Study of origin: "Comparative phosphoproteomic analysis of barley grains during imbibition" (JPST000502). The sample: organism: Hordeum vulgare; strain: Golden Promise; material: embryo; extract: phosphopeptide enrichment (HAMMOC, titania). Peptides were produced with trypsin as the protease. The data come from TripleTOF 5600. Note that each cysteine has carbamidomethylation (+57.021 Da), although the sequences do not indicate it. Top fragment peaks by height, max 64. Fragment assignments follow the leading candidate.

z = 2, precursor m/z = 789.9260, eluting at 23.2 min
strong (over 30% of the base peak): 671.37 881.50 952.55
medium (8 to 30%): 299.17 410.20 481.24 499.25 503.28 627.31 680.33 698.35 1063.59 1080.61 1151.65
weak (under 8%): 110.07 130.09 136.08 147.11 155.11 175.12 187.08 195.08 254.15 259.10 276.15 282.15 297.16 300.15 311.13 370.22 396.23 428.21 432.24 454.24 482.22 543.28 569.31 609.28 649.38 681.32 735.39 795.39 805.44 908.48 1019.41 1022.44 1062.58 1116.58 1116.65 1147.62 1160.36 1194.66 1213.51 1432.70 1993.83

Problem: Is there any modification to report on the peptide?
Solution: None.

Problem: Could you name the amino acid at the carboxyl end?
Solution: It is lysine (K).

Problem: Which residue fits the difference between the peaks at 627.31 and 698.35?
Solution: gap=71.04; residue=alanine (A); residue mass=71.04

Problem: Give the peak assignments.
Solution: {"y2": 276.15, "b3-H2O": 282.15, "int. QAP": 297.16, "int. GLQ": 299.17, "b3": 300.15, "int. PAAGV": 396.23, "b4-H2O": 410.20, "b4": 428.21, "b5-H2O": 481.24, "b5-NH3": 482.22, "b5": 499.25, "y5": 503.28, "b6": 627.31, "y7": 671.37, "b7-H2O": 680.33, "b7-NH3": 681.32, "b7": 698.35, "b8": 795.39, "y9": 881.50, "b9": 908.48, "y10": 952.55, "y11-H2O": 1062.58, "y11-NH3": 1063.59, "y11": 1080.61, "b12": 1147.62, "y12": 1151.65}

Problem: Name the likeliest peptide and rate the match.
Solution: EGLQAQAPIPAAGVEK, 0.99

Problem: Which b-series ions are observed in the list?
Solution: b3, b4, b5, b6, b7, b8, b9 and b12.

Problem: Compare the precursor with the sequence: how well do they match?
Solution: m/z calculated: 789.9279. Resulting error: -2.5 ppm.

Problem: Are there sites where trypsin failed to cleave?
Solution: There are none.

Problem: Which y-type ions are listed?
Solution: y2, y5, y7, y9, y10, y11 and y12.